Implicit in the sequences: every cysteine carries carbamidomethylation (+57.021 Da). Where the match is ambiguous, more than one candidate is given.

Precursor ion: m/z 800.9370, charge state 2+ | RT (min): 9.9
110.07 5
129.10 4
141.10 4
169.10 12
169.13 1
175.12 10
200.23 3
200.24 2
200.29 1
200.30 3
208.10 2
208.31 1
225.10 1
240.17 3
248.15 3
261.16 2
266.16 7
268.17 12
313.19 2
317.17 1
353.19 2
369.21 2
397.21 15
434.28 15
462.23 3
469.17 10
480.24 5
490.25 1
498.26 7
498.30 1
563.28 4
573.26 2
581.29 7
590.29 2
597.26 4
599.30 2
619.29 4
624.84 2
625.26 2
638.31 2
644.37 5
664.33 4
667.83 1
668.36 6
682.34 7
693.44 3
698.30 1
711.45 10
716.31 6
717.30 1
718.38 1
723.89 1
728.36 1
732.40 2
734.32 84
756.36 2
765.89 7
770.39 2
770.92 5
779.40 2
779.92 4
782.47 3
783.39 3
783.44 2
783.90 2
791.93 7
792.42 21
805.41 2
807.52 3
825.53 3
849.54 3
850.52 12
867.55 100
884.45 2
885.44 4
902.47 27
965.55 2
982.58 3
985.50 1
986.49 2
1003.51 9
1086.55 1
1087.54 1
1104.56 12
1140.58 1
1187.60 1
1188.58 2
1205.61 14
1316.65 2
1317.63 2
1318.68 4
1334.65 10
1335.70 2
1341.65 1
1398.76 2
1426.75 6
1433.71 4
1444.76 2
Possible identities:
#1 HKSHEDPRVVAAVR (confidence 0.99)
Mods: none | Explained intensity: 53% | Backbone bonds with an ion: 8 of 13 | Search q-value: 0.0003 | Stretches of unproven order: P7-V9, V10-V13
Explained peaks:
m/z 175.12: y_1
m/z 867.55: y_8
m/z 434.28: y_8++
m/z 982.58: y_9
m/z 624.84: y_11++
m/z 1335.70: y_12
m/z 668.36: y_12++
m/z 732.40: y_13++
m/z 266.16: b_2
m/z 353.19: b_3
m/z 490.25: b_4
m/z 619.29: b_5
m/z 734.32: b_6
m/z 1086.55: b_9
m/z 1426.75: b_13
m/z 498.30: y_5-NH3
m/z 850.52: y_8-NH3
m/z 965.55: y_9-NH3
m/z 1318.68: y_12-NH3
m/z 723.89: y_13-NH3++
m/z 248.15: b_2-H2O
m/z 716.31: b_6-H2O
m/z 1398.76: a_13
m/z 791.93: precursor-H2O++
m/z 792.42: precursor-NH3++
m/z 225.10: internal SH
m/z 469.17: internal SHED
m/z 110.07: Imm-H
m/z 1087.54: b_9 iso1

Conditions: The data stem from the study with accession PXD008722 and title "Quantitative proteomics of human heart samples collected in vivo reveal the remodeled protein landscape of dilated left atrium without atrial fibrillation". Species: Homo sapiens. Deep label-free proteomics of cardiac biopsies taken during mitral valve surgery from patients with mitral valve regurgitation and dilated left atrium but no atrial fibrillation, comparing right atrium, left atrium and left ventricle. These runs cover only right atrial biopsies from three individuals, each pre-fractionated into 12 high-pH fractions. Sample conditions: material: right atrium biopsy; clinical group: mitral valve regurgitation; fraction: 12. The digesting enzyme was trypsin. Instrument used: Q Exactive. Fragmentation used: HCD.